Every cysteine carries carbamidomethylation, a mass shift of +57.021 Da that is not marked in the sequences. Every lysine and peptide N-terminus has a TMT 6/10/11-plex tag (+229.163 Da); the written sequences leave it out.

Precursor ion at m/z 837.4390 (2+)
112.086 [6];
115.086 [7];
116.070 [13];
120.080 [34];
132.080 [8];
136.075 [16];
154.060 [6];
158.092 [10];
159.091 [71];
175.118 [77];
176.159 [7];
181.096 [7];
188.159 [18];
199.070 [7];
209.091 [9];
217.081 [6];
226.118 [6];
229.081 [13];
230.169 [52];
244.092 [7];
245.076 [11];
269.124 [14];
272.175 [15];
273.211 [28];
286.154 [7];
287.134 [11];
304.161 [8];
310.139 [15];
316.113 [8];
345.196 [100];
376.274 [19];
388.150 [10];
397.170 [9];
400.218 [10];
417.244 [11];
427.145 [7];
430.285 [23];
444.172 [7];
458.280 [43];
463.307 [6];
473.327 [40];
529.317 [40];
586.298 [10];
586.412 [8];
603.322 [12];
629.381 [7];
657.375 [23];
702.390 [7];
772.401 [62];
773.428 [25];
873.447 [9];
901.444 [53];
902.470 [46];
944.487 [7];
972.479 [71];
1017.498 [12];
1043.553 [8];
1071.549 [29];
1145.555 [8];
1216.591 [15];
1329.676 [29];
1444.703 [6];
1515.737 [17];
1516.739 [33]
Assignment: DLAQDEAVWLER
Match probability: 99%
Modifications: only the fixed ones
Molecular formula: C71[13C]4H117N18[15N]O24
Precursor mass error: +0.7 ppm
Bond coverage: 11 of 11
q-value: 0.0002
Protein's organism: Homo sapiens
Order not shown by the fragments: none
Peak labels:
175.118  y(1) +R
304.161  y(2) +E
417.244  y(3) +L
603.322  y(4) +W
702.390  y(5) +V
773.428  y(6) +A
902.470  y(7) +E
1017.498  y(8) +D
1145.555  y(9) +Q
1216.591  y(10) +A
1329.676  y(11) +L
345.196  b(1) +D
458.280  b(2) +L
529.317  b(3) +A
657.375  b(4) +Q
772.401  b(5) +D
901.444  b(6) +E
972.479  b(7) +A
1071.549  b(8) +V
158.092  y(1)-NH3
286.154  y(2)-H2O
287.134  y(2)-NH3
400.218  y(3)-NH3
586.298  y(4)-NH3
430.285  a(2)
629.381  a(4)
873.447  a(6)
944.487  a(7)
1043.553  a(8)
217.081  int DE-CO
244.092  int QD
245.076  int DE
316.113  int DEA
444.172  int AQDE
112.086  imm R-NH3
159.091  imm W
230.169  whole tag

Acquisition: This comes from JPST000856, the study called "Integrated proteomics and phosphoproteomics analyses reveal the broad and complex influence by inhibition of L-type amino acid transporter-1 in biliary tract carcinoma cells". Species: Homo sapiens. enzyme=trypsin. Mass spectrometer used: Q Exactive.